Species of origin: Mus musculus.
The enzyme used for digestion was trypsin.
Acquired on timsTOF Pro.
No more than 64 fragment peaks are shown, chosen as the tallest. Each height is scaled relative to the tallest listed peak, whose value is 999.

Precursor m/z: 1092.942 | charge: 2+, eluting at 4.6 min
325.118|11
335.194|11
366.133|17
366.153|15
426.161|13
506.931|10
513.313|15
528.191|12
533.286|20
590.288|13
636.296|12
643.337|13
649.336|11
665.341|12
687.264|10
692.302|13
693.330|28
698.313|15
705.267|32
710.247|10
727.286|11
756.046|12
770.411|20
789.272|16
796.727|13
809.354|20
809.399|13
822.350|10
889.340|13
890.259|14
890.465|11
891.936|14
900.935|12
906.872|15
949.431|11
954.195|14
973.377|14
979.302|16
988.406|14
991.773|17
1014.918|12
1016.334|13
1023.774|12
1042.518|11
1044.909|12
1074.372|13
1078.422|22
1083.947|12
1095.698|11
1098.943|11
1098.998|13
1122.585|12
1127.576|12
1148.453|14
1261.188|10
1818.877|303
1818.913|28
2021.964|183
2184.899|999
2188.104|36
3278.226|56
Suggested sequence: ASSESGEGPSGMASQEC(cam)PTTSK
Chance of being right: 0.90
Modifications: carbamidomethylation on C17
Bond coverage: 8 of 21
Neutral mass: 2183.869 Da
Matched peaks: y3 = 335.194, y5 = 533.286, b8-H2O = 687.264, y13 2+ = 692.302, y6 = 693.330, b8 = 705.267, y7 = 822.350, b10 = 889.340, p-H2O 2+ = 1083.947, b13 = 1148.453, p = 2184.899